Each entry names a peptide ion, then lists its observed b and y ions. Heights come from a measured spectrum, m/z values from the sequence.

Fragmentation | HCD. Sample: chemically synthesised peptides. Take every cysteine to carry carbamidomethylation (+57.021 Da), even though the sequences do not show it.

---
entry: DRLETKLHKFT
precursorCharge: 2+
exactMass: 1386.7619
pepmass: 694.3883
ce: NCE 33
ms2:
- [120.066, 1, "y(1)"]
- [267.134, 4, "y(2)"]
- [272.135, 4, "b(2)"]
- [385.219, 1, "b(3)"]
- [395.229, 21, "y(3)"]
- [428.748, 1, "b(7)²⁺"]
- [497.277, 52, "b(8)²⁺"]
- [502.282, 1, "y(8)²⁺"]
- [514.262, 8, "b(4)"]
- [532.288, 8, "y(4)"]
- [561.325, 100, "b(9)²⁺"]
- [615.310, 2, "b(5)"]
- [634.859, 58, "b(10)²⁺"]
- [636.875, 13, "y(10)²⁺"]
- [645.372, 2, "y(5)"]
- [743.405, 12, "b(6)"]
- [773.467, 1, "y(6)"]
- [856.489, 13, "b(7)"]
- [874.515, 2, "y(7)"]
- [993.548, 18, "b(8)"]
- [1003.557, 2, "y(8)"]
- [1116.641, 1, "y(9)"]
- [1121.643, 2, "b(9)"]

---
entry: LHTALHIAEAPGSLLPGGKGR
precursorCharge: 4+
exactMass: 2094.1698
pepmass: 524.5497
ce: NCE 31
ms2:
- [175.119, 5, "y(1)"]
- [191.115, 11, "y(6)³⁺"]
- [232.140, 1, "y(2)"]
- [251.150, 16, "b(2)"]
- [286.169, 57, "y(6)²⁺"]
- [337.193, 10, "b(6)²⁺"]
- [342.711, 4, "y(7)²⁺"]
- [352.198, 2, "b(3)"]
- [393.735, 3, "b(7)²⁺"]
- [417.257, 3, "y(4)"]
- [423.235, 2, "b(4)"]
- [429.253, 2, "b(8)²⁺"]
- [474.278, 15, "y(5)"]
- [493.775, 6, "b(9)²⁺"]
- [519.806, 13, "y(11)²⁺"]
- [529.293, 12, "b(10)²⁺"]
- [536.319, 5, "b(5)"]
- [555.325, 4, "y(12)²⁺"]
- [571.331, 100, "y(6)"]
- [577.819, 2, "b(11)²⁺"]
- [606.330, 10, "b(12)²⁺"]
- [649.846, 17, "b(13)²⁺"]
- [655.365, 4, "y(14)²⁺"]
- [673.378, 7, "b(6)"]
- [684.415, 6, "y(7)"]
- [706.388, 5, "b(14)²⁺"]
- [986.542, 2, "b(9)"]
- [1057.579, 8, "b(10)"]

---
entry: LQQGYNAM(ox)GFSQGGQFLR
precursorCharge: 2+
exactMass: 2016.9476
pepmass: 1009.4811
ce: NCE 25
ms2:
- [175.119, 35, "y(1)"]
- [242.150, 51, "b(2)"]
- [288.203, 16, "y(2)"]
- [370.208, 32, "b(3)"]
- [427.230, 11, "b(4)"]
- [435.271, 26, "y(3)"]
- [563.330, 8, "y(4)"]
- [590.293, 19, "b(5)"]
- [620.352, 17, "y(5)"]
- [622.298, 1, "y(11)²⁺"]
- [657.817, 2, "y(12)²⁺"]
- [677.373, 58, "y(6)"]
- [704.336, 16, "b(6)"]
- [714.838, 2, "y(13)²⁺"]
- [775.373, 19, "b(7)"]
- [796.370, 5, "y(14)²⁺"]
- [805.432, 26, "y(7)"]
- [824.880, 7, "y(15)²⁺"]
- [888.910, 100, "y(16)²⁺"]
- [892.464, 80, "y(8)"]
- [922.409, 16, "b(8)"]
- [952.939, 13, "y(17)²⁺"]
- [979.430, 4, "b(9)"]
- [1039.532, 17, "y(9)"]
- [1096.553, 80, "y(10)"]
- [1126.499, 15, "b(10)"]
- [1213.531, 4, "b(11)"]
- [1243.589, 44, "y(11)"]
- [1314.626, 39, "y(12)"]
- [1341.589, 7, "b(12)"]
- [1398.611, 3, "b(13)"]
- [1428.669, 45, "y(13)"]
- [1455.632, 1, "b(14)"]
- [1583.691, 4, "b(15)"]
- [1591.732, 11, "y(14)"]
- [1648.754, 34, "y(15)"]
- [1730.759, 2, "b(16)"]
- [1776.812, 15, "y(16)"]
- [1843.843, 5, "b(17)"]

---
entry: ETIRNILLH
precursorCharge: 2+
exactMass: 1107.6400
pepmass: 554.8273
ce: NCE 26
ms2:
- [156.077, 90, "y(1)"]
- [269.161, 22, "y(2)"]
- [364.208, 3, "b(6)²⁺"]
- [382.245, 4, "y(3)"]
- [420.751, 3, "b(7)²⁺"]
- [439.782, 1, "y(7)²⁺"]
- [477.293, 1, "b(8)²⁺"]
- [490.306, 5, "y(8)²⁺"]
- [495.329, 1, "y(4)"]
- [500.283, 1, "b(4)"]
- [614.326, 1, "b(5)"]
- [727.410, 10, "b(6)"]
- [765.473, 1, "y(6)"]
- [840.494, 36, "b(7)"]
- [878.557, 1, "y(7)"]
- [953.578, 100, "b(8)"]

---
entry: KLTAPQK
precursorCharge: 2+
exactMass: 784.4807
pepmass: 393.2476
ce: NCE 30
ms2:
- [147.113, 26, "y(1)"]
- [242.186, 10, "b(2)"]
- [275.171, 6, "y(2)"]
- [372.224, 100, "y(3)"]
- [414.271, 19, "b(4)"]
- [443.261, 18, "y(4)"]
- [511.324, 3, "b(5)"]
- [544.309, 64, "y(5)"]
- [639.382, 11, "b(6)"]
- [657.393, 59, "y(6)"]

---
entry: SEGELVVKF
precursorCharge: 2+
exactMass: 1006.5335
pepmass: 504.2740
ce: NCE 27
ms2:
- [166.086, 15, "y(1)"]
- [217.082, 68, "b(2)"]
- [274.103, 9, "b(3)"]
- [294.181, 42, "y(2)"]
- [303.205, 1, "y(5)²⁺"]
- [367.726, 1, "y(6)²⁺"]
- [393.250, 23, "y(3)"]
- [396.237, 1, "y(7)²⁺"]
- [403.146, 11, "b(4)"]
- [421.735, 1, "b(8)²⁺"]
- [460.758, 1, "y(8)²⁺"]
- [492.318, 16, "y(4)"]
- [516.230, 7, "b(5)"]
- [605.402, 22, "y(5)"]
- [615.298, 13, "b(6)"]
- [714.367, 8, "b(7)"]
- [734.445, 6, "y(6)"]
- [791.466, 100, "y(7)"]
- [842.462, 2, "b(8)"]
- [920.509, 3, "y(8)"]

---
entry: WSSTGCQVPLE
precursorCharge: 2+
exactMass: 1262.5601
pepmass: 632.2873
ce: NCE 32
ms2:
- [148.060, 16, "y(1)"]
- [261.145, 25, "y(2)"]
- [274.119, 2, "b(2)"]
- [358.197, 100, "y(3)"]
- [457.266, 7, "y(4)"]
- [807.309, 12, "b(7)"]
- [906.377, 14, "b(8)"]
- [1003.430, 1, "b(9)"]
- [1116.514, 1, "b(10)"]

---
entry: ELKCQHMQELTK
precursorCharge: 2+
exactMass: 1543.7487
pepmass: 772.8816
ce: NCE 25
ms2:
- [147.113, 30, "y(1)"]
- [248.160, 50, "y(2)"]
- [361.245, 24, "y(3)"]
- [371.229, 16, "b(3)"]
- [490.287, 31, "y(4)"]
- [531.260, 21, "b(4)"]
- [587.771, 20, "y(9)²⁺"]
- [618.346, 23, "y(5)"]
- [649.305, 13, "b(10)²⁺"]
- [651.818, 94, "y(10)²⁺"]
- [659.318, 15, "b(5)"]
- [699.829, 49, "b(11)²⁺"]
- [708.360, 100, "y(11)²⁺"]
- [749.386, 39, "y(6)"]
- [796.377, 25, "b(6)"]
- [886.445, 67, "y(7)"]
- [1014.504, 31, "y(8)"]
- [1055.476, 18, "b(8)"]
- [1174.534, 78, "y(9)"]
- [1184.519, 13, "b(9)"]
- [1297.603, 30, "b(10)"]
- [1302.629, 25, "y(10)"]
- [1398.650, 16, "b(11)"]

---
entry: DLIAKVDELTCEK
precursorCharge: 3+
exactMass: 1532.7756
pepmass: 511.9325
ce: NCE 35
ms2:
- [147.113, 100, "y(1)"]
- [229.118, 46, "b(2)"]
- [276.155, 75, "y(2)"]
- [342.202, 5, "b(3)"]
- [413.239, 9, "b(4)"]
- [436.186, 19, "y(3)"]
- [537.234, 30, "y(4)"]
- [561.279, 35, "y(9)²⁺"]
- [596.798, 43, "y(10)²⁺"]
- [650.318, 10, "y(5)"]
- [653.340, 34, "y(11)²⁺"]
- [894.387, 33, "y(7)"]
- [993.456, 33, "y(8)"]
- [1121.551, 7, "y(9)"]

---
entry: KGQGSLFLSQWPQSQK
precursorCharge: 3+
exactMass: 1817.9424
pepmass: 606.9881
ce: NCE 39
ms2:
- [147.113, 14, "y(1)"]
- [186.124, 2, "b(2)"]
- [275.171, 5, "y(2)"]
- [294.161, 11, "y(5)²⁺"]
- [314.182, 3, "b(3)"]
- [359.698, 1, "b(7)²⁺"]
- [362.203, 39, "y(3)"]
- [371.204, 2, "b(4)"]
- [387.201, 2, "y(6)²⁺"]
- [416.240, 1, "b(8)²⁺"]
- [458.236, 8, "b(5)"]
- [459.756, 2, "b(9)²⁺"]
- [490.262, 8, "y(4)"]
- [551.288, 1, "y(9)²⁺"]
- [571.320, 32, "b(6)"]
- [587.315, 100, "y(5)"]
- [616.825, 1, "b(11)²⁺"]
- [665.351, 1, "b(12)²⁺"]
- [718.388, 44, "b(7)"]
- [729.380, 1, "b(13)²⁺"]
- [773.394, 21, "y(6)"]
- [831.472, 11, "b(8)"]
- [901.453, 3, "y(7)"]
- [918.504, 3, "b(9)"]
- [988.485, 4, "y(8)"]
- [1046.563, 5, "b(10)"]
- [1232.642, 1, "b(11)"]

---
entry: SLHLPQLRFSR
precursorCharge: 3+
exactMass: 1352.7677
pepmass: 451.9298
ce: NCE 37
ms2:
- [175.119, 12, "y(1)"]
- [201.123, 2, "b(2)"]
- [205.113, 1, "y(3)²⁺"]
- [262.151, 2, "y(2)"]
- [338.182, 13, "b(3)"]
- [339.706, 1, "y(5)²⁺"]
- [403.735, 2, "y(6)²⁺"]
- [409.219, 6, "y(3)"]
- [451.266, 3, "b(4)"]
- [452.262, 100, "y(7)²⁺"]
- [508.804, 46, "y(8)²⁺"]
- [565.320, 1, "y(4)"]
- [577.333, 14, "y(9)²⁺"]
- [590.335, 2, "b(10)²⁺"]
- [633.875, 1, "y(10)²⁺"]
- [678.405, 1, "y(5)"]
- [806.463, 1, "y(6)"]
- [903.516, 7, "y(7)"]
- [1016.600, 1, "y(8)"]

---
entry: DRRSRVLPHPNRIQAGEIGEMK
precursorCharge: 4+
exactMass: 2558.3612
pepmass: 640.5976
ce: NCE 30
ms2:
- [147.113, 100, "y(1)"]
- [272.135, 4, "b(2)"]
- [278.153, 70, "y(2)"]
- [464.217, 9, "y(4)"]
- [577.301, 7, "y(5)"]
- [607.847, 14, "b(10)²⁺"]
- [630.340, 20, "y(17)³⁺"]
- [661.696, 14, "b(17)³⁺"]
- [718.398, 14, "b(19)³⁺"]
- [761.412, 20, "b(20)³⁺"]
- [790.404, 13, "y(14)²⁺"]
- [805.093, 7, "b(21)³⁺"]
- [838.930, 8, "y(15)²⁺"]